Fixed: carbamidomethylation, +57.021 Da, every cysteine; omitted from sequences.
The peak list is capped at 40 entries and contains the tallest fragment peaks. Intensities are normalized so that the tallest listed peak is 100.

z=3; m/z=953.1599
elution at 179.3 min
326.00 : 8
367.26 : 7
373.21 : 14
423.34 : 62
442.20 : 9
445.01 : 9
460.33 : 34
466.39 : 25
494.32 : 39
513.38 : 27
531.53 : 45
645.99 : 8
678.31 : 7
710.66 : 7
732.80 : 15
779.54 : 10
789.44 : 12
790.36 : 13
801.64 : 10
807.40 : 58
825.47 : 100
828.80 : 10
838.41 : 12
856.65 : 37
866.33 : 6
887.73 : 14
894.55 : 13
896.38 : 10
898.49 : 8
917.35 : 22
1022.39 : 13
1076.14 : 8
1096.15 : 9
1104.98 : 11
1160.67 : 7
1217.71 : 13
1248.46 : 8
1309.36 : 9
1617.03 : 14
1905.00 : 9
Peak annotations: y4 460.33, y5 531.53, y8 856.65, b10 1104.98, b11 1217.71, b14²⁺ 790.36, b16²⁺ 896.38, b17 1905.00, b23²⁺ 1248.46, y5-H2O 513.38, b16-H2O²⁺ 887.73
Proposed peptides:
- ETLVQSLEGFLDCSLVLPPLDAPSEK (90%)
PTMs: only the fixed ones
Elemental formula: C127H205N29O43S
Calculated monoisotopic mass: 2856.4467 Da
Matched intensity: 30%
Order not shown by the fragments: E1-F10, D12-S14, L15-V16, P19-D21, S24-K26

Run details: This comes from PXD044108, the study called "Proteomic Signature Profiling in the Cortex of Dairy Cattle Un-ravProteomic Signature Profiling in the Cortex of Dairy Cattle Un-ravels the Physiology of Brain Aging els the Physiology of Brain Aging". Species sampled: Bos taurus. The sample: material: brain cortex; health: healthy; treatment: adult (7-12 years). The enzyme used for digestion was trypsin. Fragmentation by CID; spectra measured on LTQ Orbitrap. Fragment tolerance: 0.5 m/z.